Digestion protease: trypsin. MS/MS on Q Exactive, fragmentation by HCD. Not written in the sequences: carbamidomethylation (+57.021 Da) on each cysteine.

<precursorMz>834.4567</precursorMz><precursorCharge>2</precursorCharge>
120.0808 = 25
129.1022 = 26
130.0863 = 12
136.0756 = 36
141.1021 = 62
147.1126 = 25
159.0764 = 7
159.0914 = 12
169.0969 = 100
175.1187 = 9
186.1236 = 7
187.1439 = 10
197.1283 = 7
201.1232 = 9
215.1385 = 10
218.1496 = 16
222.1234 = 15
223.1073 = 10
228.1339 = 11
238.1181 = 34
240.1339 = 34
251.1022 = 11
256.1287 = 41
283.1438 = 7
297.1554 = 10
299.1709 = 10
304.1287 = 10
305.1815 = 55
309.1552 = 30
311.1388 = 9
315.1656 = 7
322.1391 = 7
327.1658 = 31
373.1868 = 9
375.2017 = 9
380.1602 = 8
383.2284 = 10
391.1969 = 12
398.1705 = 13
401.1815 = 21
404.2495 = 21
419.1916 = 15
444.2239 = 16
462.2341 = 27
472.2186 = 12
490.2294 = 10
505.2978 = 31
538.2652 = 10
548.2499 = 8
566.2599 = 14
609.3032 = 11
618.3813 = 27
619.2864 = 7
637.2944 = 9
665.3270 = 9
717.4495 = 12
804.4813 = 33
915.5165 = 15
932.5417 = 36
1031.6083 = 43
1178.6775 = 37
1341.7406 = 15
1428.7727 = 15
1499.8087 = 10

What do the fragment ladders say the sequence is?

Neutral precursor mass: 1666.899 Da, from m/z 834.4567 at charge 2+.

Starting from water plus a proton (19.018), the y series reads from the C-terminus:
y1 147.1126: +128.0948 = K
y2 218.1496: +71.0370 = A
y3 305.1815: +87.0319 = S
y4 404.2495: +99.0680 = V
y5 505.2978: +101.0483 = T
y6 618.3813: +113.0835 = L/I
y7 717.4495: +99.0682 = V
y8 804.4813: +87.0318 = S
y9 932.5417: +128.0604 = Q
y10 1031.6083: +99.0666 = V
y11 1178.6775: +147.0692 = F
y12 1341.7406: +163.0631 = Y
y13 1428.7727: +87.0321 = S
y14 1499.8087: +71.0360 = A
Final y -> MH+: 168.10 = a gap that may be A + P (this step gives no order)

b series (read from the N-terminus; start 1.007, a proton):
b2 169.0969: +168.0896 = a gap that may be A + P (this step gives no order)
b3 240.1339: +71.0370 = A
b4 327.1658: +87.0319 = S
b5 490.2294: +163.0636 = Y
b6 637.2944: +147.0650 = F

The steps fix [168.0896 Da]ASYFVQSVLTVSAK, where a mass stands for residues that they leave open. L stands for leucine or isoleucine, which have the same mass.

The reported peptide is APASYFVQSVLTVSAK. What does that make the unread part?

AP weighs 168.090, for the gap of 168.0896.
The peptide's calculated mass is 1666.893 Da.

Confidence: very strong, 99%
What each peak is: y1 (147.1126) | y2 (218.1496) | y3 (305.1815) | y4 (404.2495) | y5 (505.2978) | y6 (618.3813) | y7 (717.4495) | y8 (804.4813) | y9 (932.5417) | y10 (1031.6083) | y11 (1178.6775) | y12 (1341.7406) | y13 (1428.7727) | y14 (1499.8087) | b2 (169.0969) | b3 (240.1339) | b4 (327.1658) | b5 (490.2294) | b6 (637.2944) | y1-H2O (129.1022) | y1-NH3 (130.0863) | y2-NH3 (201.1232) | y9-NH3 (915.5165) | b3-H2O (222.1234) | b4-H2O (309.1552) | b5-H2O (472.2186) | b6-H2O (619.2864) | a2 (141.1021) | a4 (299.1709) | a5 (462.2341) | a6 (609.3032) | internal AS (159.0764) | internal LT-CO (187.1439) | internal LT-H2O (197.1283) | internal LT (215.1385) | internal SY-CO (223.1073) | internal VQ (228.1339) | internal PAS-H2O (238.1181) | internal SY (251.1022) | internal PAS (256.1287) | internal YF-CO (283.1438) | internal VQS-H2O (297.1554) | internal ASY-H2O (304.1287) | internal YF (311.1388) | internal VQS (315.1656) | internal ASY (322.1391) | internal FVQ (375.2017) | internal SYF-H2O (380.1602) | internal SYF (398.1705) | internal PASY (419.1916) | internal YFVQ (538.2652) | internal PASYF (566.2599) | internal PASYFV (665.3270) | Imm-F (120.0808) | Imm-Y (136.0756)